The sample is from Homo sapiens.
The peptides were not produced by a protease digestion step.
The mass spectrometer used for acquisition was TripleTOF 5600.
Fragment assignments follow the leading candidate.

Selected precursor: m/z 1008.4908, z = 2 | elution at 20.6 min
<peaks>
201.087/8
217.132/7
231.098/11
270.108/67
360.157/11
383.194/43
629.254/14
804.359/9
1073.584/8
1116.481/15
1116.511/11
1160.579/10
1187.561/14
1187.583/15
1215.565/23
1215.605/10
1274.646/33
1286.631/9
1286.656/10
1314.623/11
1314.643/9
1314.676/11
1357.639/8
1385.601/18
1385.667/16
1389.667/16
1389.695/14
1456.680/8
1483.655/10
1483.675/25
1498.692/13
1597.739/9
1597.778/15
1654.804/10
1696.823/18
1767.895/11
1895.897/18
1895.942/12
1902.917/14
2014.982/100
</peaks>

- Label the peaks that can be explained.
  231.098: y2-H2O | 270.108: PGD internal | 360.157: DPF internal | 383.194: b4 | 1160.579: y11 | 1274.646: y12 | 1389.667: y13 | 1498.692: b14 | 1597.778: b15 | 1696.823: b16 | 1767.895: b17 | 1902.917: y18

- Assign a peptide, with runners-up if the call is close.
  LPGDPFDNSSRPSQVVAET (99%)

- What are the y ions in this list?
  y11, y12, y13 and y18.

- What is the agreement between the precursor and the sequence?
  Theoretical m/z 1008.4871; mass error +3.7 ppm.